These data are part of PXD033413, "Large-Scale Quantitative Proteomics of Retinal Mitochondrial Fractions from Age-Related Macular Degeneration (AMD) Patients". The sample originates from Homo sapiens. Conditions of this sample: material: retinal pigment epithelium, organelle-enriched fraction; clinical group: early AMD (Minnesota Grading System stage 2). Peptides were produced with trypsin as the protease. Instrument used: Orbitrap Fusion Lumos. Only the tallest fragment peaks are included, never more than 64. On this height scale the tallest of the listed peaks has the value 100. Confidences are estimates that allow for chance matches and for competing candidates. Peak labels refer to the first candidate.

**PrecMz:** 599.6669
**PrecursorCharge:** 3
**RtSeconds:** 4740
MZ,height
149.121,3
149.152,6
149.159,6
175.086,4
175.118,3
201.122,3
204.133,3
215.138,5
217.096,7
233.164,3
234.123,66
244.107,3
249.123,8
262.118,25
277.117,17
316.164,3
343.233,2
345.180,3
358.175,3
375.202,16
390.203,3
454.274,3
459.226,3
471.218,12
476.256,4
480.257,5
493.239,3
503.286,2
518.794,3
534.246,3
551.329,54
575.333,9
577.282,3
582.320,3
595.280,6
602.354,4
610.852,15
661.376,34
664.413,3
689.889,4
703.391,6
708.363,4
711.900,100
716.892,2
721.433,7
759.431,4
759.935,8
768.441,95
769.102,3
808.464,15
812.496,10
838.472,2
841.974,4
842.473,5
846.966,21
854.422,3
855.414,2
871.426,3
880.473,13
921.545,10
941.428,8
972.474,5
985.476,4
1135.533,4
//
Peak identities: 175.12 -> y1; 880.47 -> y8; 518.79 -> y9++; 575.33 -> y10++; 610.85 -> y11++; 711.90 -> y13++; 768.44 -> y14++; 841.97 -> y15++; 262.12 -> b2; 375.20 -> b3; 476.26 -> b4; 661.38 -> b12++; 703.39 -> y13-NH3++; 759.43 -> y14-H2O++; 759.94 -> y14-NH3++; 244.11 -> b2-H2O; 358.18 -> b3-NH3; 459.23 -> b4-NH3; 234.12 -> a2; 215.14 -> int. LT; 842.47 -> y15++ isotope
Plausible peptides:
1. NFLTTAIRPHGIFGPR 99%
Modified residues: none
Elemental formula: C83H129N25O20
Monoisotopic mass: 1795.9846 Da
Error: -3.2 ppm
Matched intensity: 60%
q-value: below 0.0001
Protein match: Sterol-4-alpha-carboxylate 3-dehydrogenase, decarboxylating (NSDHL, Q15738)
Protein's organism: Homo sapiens
Measured neutral mass: 1795.979 Da